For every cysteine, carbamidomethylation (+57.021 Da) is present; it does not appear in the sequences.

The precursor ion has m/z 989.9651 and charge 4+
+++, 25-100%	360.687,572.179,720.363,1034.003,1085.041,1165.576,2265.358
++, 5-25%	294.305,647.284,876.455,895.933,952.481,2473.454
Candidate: (pyro)-QCADNPVLTPCIFEYVYLARPDSCIDGVPVYDAR, 60%
Measured neutral mass: 3955.831 Da
Assigned peaks: 720.363 = y6, 360.687 = y6 2+, 876.455 = y8, 895.933 = y16 2+, 952.481 = y17 2+, 1034.003 = y18 2+, 572.179 = b5, 647.284 = internal-PCIFE

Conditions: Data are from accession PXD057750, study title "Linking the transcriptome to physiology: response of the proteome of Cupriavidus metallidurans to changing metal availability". The sample was sourced from Cupriavidus metallidurans CH34. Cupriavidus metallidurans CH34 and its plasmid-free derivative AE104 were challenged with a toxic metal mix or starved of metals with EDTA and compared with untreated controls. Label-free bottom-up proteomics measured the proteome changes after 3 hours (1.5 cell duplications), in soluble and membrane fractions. Conditions of this sample: medium: Tris-buffered mineral salt medium with sodium gluconate. The digest was prepared with trypsin. Recorded with HCD fragmentation (instrument: Orbitrap Exploris 480).